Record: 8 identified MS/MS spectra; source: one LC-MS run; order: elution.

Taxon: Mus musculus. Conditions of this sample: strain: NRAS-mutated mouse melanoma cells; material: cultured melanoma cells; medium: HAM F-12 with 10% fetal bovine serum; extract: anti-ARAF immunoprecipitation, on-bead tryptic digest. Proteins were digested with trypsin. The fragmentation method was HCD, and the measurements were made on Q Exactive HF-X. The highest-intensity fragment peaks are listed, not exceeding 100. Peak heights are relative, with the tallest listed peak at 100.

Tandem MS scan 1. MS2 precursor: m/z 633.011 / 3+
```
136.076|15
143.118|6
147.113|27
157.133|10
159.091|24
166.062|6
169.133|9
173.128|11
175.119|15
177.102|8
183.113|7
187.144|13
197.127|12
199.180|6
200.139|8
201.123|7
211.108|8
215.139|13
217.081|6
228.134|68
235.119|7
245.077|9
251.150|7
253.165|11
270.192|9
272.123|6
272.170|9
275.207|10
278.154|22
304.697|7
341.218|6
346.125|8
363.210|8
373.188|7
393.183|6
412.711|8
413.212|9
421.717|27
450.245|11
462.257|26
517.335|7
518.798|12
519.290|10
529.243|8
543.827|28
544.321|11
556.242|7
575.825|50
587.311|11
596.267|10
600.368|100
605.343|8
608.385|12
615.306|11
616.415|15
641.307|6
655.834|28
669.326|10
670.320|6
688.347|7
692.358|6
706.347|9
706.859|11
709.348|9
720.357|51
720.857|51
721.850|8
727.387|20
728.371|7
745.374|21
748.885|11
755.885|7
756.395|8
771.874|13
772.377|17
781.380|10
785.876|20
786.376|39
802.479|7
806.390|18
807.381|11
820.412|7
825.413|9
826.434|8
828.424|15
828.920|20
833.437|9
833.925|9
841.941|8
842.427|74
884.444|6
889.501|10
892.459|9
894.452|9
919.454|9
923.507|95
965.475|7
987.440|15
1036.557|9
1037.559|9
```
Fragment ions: 147.113 y1 +K, 275.207 y2 +K, 517.335 y4 +EL, 616.415 y5 +V, 802.479 y6 +W, 889.501 y7 +S, 748.885 y12++, 841.941 y14++ +SV, 892.459 y15++ +T, 215.139 b2 +LT, 781.380 b7, 894.452 b8 +L, 641.307 b11++ +NSW, 833.437 y14-NH3++, 197.127 b2-H2O, 187.144 a2, 159.091 imm. W
Likeliest peptide: LTSVHENLNSWVELKK [fairly high]

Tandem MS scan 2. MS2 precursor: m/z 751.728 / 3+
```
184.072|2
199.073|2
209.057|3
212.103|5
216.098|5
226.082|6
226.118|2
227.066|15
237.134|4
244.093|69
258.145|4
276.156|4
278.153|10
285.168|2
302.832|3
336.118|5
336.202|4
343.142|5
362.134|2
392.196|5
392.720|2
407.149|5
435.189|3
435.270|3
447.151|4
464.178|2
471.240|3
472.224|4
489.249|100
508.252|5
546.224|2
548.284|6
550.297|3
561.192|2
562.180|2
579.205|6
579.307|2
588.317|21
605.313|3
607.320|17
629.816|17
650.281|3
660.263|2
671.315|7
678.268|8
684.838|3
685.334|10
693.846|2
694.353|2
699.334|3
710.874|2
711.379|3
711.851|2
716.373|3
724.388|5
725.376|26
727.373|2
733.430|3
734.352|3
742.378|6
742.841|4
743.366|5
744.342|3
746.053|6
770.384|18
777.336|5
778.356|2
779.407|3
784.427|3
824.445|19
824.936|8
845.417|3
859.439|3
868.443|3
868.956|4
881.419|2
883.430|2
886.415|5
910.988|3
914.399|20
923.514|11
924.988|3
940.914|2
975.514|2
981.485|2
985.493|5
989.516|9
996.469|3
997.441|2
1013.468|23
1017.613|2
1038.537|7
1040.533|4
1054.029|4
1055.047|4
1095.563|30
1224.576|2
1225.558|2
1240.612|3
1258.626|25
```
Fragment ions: 276.156 y2 +EK, 605.313 y5 +SLE, 996.469 y8 +YLD, 1240.612 y10 +PF, 742.378 y12++ +RS, 285.168 b2 +RQ, 710.874 b12++, 824.936 b14++ +LD, 868.443 b15++ +S, 924.988 b16++ +L, 989.516 b17++ +E, 1054.029 b18++ +E, 258.145 y2-H2O, 1040.533 y18-NH3++, 859.439 b15-H2O++, 746.053 parent-NH3+++, 711.379 b12++ 13C
Likeliest peptide: RQPPPPPRSPFYLDSLEEK [fairly high]

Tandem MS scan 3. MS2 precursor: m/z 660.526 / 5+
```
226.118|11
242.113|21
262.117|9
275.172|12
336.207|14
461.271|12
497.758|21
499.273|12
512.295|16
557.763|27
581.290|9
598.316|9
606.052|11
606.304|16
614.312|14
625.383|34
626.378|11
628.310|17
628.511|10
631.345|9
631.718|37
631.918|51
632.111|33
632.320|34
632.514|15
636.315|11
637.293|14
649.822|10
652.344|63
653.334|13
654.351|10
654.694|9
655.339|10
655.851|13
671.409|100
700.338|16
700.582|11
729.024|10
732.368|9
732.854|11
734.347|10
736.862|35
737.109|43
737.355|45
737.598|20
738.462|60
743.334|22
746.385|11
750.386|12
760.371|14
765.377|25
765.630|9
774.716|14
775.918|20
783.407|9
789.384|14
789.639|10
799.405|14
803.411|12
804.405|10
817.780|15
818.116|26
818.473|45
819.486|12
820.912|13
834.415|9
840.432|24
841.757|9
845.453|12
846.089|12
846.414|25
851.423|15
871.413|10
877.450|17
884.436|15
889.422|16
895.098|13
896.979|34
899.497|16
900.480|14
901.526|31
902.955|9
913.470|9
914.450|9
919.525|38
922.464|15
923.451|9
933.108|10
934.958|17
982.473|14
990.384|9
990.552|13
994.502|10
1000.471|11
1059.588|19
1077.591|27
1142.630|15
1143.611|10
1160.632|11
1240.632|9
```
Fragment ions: 275.172 y3 +AGK, 628.310 y6 +ESH, 743.334 y7 +D, 871.413 y8 +K, 1000.471 y9 +E, 636.315 y12++ +ATV, 737.355 y14++ +SD, 652.344 y18+++, 729.024 y20+++ +DD, 774.716 y21+++ +H, 846.089 y23+++ +DV, 895.098 y24+++ +F, 933.108 y25+++ +N, 631.718 y28^5 +PLF, 242.113 b3 +SGP, 557.763 b10++, 913.470 b16++, 700.338 b19+++ +SDA, 982.473 y9-H2O, 631.918 y28^5 13C
Likeliest peptide: SGPLFNFDVHDDVRLLSDATVEKDESHAGK [high]

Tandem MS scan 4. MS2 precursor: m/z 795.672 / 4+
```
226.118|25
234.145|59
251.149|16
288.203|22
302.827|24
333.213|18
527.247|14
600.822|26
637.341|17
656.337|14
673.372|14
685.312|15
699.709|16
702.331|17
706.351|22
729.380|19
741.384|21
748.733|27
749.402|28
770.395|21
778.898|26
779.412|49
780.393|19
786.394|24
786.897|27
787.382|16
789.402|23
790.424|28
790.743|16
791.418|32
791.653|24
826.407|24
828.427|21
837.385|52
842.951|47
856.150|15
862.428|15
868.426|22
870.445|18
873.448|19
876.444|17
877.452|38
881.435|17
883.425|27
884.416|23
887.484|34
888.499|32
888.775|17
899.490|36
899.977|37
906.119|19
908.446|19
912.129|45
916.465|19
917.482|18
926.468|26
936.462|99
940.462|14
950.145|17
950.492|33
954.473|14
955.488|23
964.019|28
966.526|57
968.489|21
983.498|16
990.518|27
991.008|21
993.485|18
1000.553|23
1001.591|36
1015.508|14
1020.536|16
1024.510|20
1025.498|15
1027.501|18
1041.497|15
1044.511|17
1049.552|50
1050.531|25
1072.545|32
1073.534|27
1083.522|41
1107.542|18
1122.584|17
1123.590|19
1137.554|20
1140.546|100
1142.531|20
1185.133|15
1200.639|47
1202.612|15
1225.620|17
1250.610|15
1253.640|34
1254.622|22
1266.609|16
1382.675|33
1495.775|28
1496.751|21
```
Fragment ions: 234.145 y2 +SK, 333.213 y3 +V, 966.526 y9, 1200.639 y11 +PH, 600.822 y11++, 778.898 y14++ +EVQ, 842.951 y15++ +K, 899.490 y16++ +L, 964.019 y17++ +E, 699.709 y19+++ +GI, 1122.584 y20++ +F, 748.733 y20+++, 706.351 b6, 837.385 b7 +M, 936.462 b8 +V, 1083.522 b9 +F, 1140.546 b10 +G, 1253.640 b11 +I, 1382.675 b12 +E, 1495.775 b13 +L, 990.518 b17++, 912.129 b24+++, 656.337 y12-NH3++, 770.395 y14-NH3++, 955.488 y17-NH3++, 868.426 b15-NH3++, 917.482 b16-H2O++, 791.418 parent-NH3++++
Likeliest peptide: ASYRLDMVFGIELKEVQPHGQTYALVSK [high]

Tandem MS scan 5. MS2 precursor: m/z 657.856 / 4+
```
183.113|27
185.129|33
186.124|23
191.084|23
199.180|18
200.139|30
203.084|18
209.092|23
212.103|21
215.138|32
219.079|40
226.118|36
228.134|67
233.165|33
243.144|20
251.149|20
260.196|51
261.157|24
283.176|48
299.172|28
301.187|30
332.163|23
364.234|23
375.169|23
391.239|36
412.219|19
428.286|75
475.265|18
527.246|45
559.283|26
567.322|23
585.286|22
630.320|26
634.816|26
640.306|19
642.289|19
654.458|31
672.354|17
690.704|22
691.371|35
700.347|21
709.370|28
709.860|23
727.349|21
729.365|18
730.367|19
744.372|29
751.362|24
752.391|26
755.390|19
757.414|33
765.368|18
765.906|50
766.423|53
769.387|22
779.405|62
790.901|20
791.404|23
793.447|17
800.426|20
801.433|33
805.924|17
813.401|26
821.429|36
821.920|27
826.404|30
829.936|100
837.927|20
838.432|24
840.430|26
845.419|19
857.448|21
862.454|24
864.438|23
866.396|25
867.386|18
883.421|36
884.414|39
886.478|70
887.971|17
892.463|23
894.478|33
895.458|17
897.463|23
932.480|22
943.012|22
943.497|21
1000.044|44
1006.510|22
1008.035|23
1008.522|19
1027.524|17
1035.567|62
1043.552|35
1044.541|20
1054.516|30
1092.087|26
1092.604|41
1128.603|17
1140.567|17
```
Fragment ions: 260.196 y2 +LK, 391.239 y3 +M, 709.370 y11++, 765.906 y12++ +I, 829.936 y13++ +Q, 886.478 y14++ +L, 943.012 y15++ +L, 1000.044 y16++ +N, 1035.567 y17++ +A, 690.704 y17+++, 1092.087 y18++ +L, 228.134 b3 +AGV, 375.169 b4 +M(ox), 559.283 b6 +AL, 630.320 b7 +A, 744.372 b8 +N, 857.448 b9 +L, 864.438 y7-NH3, 821.429 y13-NH3++, 727.349 b8-NH3, 840.430 b9-NH3, 200.139 a3, 299.172 int. LAN, 332.163 int. M(ox)AL
Likeliest peptide: AGVM(ox)ALANLLQIQRHDDYLVMLK [high]

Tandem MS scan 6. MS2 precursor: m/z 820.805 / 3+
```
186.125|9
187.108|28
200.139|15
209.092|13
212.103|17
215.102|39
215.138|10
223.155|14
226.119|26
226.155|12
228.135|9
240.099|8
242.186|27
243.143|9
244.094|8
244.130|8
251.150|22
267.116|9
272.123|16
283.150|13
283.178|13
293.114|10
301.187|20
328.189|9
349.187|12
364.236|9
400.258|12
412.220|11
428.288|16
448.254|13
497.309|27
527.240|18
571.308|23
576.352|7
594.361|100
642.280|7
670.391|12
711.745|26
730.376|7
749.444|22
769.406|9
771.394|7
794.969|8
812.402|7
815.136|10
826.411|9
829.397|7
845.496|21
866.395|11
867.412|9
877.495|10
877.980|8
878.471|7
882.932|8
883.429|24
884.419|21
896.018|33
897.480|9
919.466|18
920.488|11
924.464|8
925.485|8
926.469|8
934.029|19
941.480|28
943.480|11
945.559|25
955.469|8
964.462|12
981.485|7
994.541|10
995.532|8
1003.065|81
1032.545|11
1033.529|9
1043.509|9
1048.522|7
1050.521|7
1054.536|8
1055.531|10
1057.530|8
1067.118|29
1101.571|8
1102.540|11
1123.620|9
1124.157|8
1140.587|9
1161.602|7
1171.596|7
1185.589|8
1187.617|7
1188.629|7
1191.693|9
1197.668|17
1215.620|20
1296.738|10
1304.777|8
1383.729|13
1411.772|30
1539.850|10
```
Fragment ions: 400.258 y4, 497.309 y5 +P, 594.361 y6 +P, 1191.693 y11, 1304.777 y12 +L, 794.969 y15++ +NAV, 845.496 y16++ +T, 896.018 y17++ +T, 945.559 y18++ +V, 1003.065 y19++ +D, 1067.118 y20++ +K, 711.745 y20+++, 749.444 y21+++ +L, 215.102 b2 +DV, 328.189 b3 +L, 571.308 b5 +KD, 877.495 b16++, 934.029 b17++ +I, 994.541 y19-NH3++, 187.108 a2, 815.136 parent-NH3+++, 349.187 int. PPPG, 448.254 int. PPPGV
Likeliest peptide: DVLKDVTTNAVLAWRAIPPPGVK [high]

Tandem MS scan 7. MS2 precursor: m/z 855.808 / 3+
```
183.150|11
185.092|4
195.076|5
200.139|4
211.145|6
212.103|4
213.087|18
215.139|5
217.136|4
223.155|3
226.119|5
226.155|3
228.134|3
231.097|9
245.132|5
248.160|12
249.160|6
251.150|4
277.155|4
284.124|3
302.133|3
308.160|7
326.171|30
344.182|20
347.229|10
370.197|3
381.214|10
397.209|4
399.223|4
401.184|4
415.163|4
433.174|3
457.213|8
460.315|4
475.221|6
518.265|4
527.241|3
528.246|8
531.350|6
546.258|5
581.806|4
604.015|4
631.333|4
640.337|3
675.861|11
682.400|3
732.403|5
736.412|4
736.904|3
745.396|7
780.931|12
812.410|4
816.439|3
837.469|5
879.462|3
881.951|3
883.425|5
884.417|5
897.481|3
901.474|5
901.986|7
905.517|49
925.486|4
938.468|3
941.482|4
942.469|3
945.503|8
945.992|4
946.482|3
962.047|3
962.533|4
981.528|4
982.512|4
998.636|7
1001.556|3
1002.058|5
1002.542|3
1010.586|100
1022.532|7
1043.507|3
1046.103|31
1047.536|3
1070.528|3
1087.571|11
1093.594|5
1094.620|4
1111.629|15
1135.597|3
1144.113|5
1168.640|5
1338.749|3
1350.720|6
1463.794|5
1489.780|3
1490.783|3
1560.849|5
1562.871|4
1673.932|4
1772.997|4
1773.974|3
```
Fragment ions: 248.160 y2 +TK, 347.229 y3 +V, 460.315 y4 +I, 531.350 y5 +A, 998.636 y10, 1338.749 y13 +PQD, 905.517 y17++, 962.047 y18++ +I, 1010.586 y19++ +P, 1046.103 y20++ +A, 1111.629 y21++ +M, 231.097 b2 +ET, 344.182 b3 +L, 475.221 b4 +M, 546.258 b5 +A, 1002.058 y19-NH3++, 213.087 b2-H2O, 326.171 b3-H2O, 457.213 b4-H2O, 528.246 b5-H2O, 982.512 b9-H2O, 518.265 a5, 183.150 int. PI-CO, 211.145 int. PI, 215.139 int. TL, 217.136 int. LM-CO, 226.119 int. PQ, 245.132 int. LM, 682.400 int. PIPFAR
Likeliest peptide: ETLMAPIPFARPQDLGPTVAIVTK [high]

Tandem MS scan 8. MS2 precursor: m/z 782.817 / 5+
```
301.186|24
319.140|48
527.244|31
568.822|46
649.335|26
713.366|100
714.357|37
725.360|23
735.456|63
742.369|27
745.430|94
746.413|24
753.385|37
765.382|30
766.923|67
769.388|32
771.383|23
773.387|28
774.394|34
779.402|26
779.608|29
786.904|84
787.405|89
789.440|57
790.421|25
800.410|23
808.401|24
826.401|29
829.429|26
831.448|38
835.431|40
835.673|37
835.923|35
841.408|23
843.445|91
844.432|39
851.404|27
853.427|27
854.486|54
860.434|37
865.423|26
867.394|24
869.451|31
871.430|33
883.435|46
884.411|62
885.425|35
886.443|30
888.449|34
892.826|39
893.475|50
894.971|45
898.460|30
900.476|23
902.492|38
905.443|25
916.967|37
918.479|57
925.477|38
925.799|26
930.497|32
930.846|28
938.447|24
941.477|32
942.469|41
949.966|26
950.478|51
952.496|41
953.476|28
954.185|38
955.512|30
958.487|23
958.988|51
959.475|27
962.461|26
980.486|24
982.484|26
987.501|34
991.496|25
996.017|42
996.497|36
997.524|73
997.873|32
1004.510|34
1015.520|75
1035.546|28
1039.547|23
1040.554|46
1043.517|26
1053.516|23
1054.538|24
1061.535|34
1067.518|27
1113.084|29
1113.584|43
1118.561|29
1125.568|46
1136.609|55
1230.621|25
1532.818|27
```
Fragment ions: 789.440 y7, 1136.609 y10 +PHI, 568.822 y10++, 1532.818 y14, 766.923 y14++, 1039.547 y19++, 1113.084 y20++ +F, 867.394 b6, 980.486 b7 +L, 649.335 b10++ +LGF, 713.366 b11++ +Q, 786.904 b12++ +F, 843.445 b13++ +I, 916.967 b14++ +F, 952.496 b15++ +A, 996.017 b16++ +S, 1061.535 b17++ +M, 1125.568 b18++ +Q, 925.477 b23+++, 987.501 b16-NH3++, 779.402 parent-NH3^5, 779.608 parent-NH3^5 13C, 787.405 b12++ 13C, 1113.584 y20++ 13C
Likeliest peptide: RYDREFLLGFQFIFASMQKPEGLPHITDVVLDK [fairly high]